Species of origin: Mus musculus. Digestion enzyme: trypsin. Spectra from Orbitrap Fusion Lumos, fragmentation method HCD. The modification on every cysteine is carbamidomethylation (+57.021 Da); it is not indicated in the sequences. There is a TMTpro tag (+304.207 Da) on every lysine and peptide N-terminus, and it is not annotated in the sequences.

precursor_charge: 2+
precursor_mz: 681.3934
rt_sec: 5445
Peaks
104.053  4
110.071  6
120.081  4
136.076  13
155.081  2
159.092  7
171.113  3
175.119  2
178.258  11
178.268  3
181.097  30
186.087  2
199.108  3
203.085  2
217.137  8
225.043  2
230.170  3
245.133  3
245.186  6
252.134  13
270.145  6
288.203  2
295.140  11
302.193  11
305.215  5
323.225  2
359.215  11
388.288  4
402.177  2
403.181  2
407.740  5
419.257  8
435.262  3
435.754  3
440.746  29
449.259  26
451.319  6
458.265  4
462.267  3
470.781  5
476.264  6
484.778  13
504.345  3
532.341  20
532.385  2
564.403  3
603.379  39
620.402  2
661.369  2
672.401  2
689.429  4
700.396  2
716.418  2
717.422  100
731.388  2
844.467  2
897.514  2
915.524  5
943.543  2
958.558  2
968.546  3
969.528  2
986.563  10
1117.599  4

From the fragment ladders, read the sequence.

The neutral mass of the precursor (m/z 681.3934, 2+) is 1360.772 Da.

Reading from the N-terminal end, the b series starts at a proton (1.007):
b1 419.257: +418.250 = N with the terminal +304.21
b2 532.341: +113.084 = L/I
b3 603.379: +71.038 = A
b4 717.422: +114.043 = N
b6 915.524: +198.102 = maybe P + T; order not shown
b7 986.563: +71.039 = A
b8 1117.599: +131.036 = M
End of the b ladder to MH+ - H2O: 226.17 = maybe L/I + L/I

Partial sequence: NLAN{198.102}AM{226.17}. Each L may be isoleucine.

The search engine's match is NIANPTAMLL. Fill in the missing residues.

PT accounts for the 198.102 gap (calc. 198.100).
LL accounts for the 226.17 gap (calc. 226.168).
Whole peptide: calculated 1360.771 Da, measured 1360.772.

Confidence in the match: 0.99
Identified fragments: 245.186: y2; 419.257: b1; 532.341: b2; 603.379: b3; 717.422: b4; 915.524: b6; 986.563: b7; 1117.599: b8; 700.396: b4-NH3; 897.514: b6-H2O; 968.546: b7-H2O; 969.528: b7-NH3; 504.345: a2; 689.429: a4; 958.558: a7; 171.113: int PT-CO; 181.097: int PT-H2O; 186.087: int AN; 199.108: int PT; 203.085: int AM; 217.137: int ML-CO; 245.133: int ML; 252.134: int PTA-H2O; 270.145: int PTA; 104.053: immonium M; 305.215: intact tag